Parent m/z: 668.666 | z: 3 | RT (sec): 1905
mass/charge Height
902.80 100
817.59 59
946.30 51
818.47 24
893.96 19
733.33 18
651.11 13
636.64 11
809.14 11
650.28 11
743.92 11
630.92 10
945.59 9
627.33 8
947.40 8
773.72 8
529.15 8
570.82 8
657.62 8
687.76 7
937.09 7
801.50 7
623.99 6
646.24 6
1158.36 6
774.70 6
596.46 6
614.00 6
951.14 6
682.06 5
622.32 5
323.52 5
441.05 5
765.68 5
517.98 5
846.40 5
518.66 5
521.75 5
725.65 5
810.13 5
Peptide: ISGISALDHYTLSQDNNR
How sure: near certain, 99%
Modified residues: none | Theoretical neutral mass: 2002.9708 Da | Share of listed intensity explained: 64% | Protein's organism: Trichococcus patagoniensis | Order not shown by the fragments: G3-I4, A6-L7, D8-Y10, N16-R18
Fragment assignments: 323.52: y5(2+), 570.82: b11-18(2+), 627.33: b12-18(2+), 630.92: y17(3+), 636.64: b12(2+), 646.24: y5, 682.06: y11(2+), 733.33: y6, 743.92: b14(2+), 773.72: y13(2+), 801.50: b15(2+), 817.59: y14(2+), 846.40: y7, 902.80: y16(2+), 937.09: y17-18(2+), 946.30: y17(2+), 947.40: y8

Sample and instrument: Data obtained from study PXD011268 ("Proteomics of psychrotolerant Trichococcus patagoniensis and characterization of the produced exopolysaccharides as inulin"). Taxonomy: Trichococcus patagoniensis. The sample: strain: DSM 18806T; material: cells; treatment: growth at 30 °C; extract: French press lysate, in-gel tryptic digest; fraction: gel slice c. Protease used: trypsin. Measured on LTQ Orbitrap (CID). Fragments were measured at unit resolution, so match them within 0.5 m/z.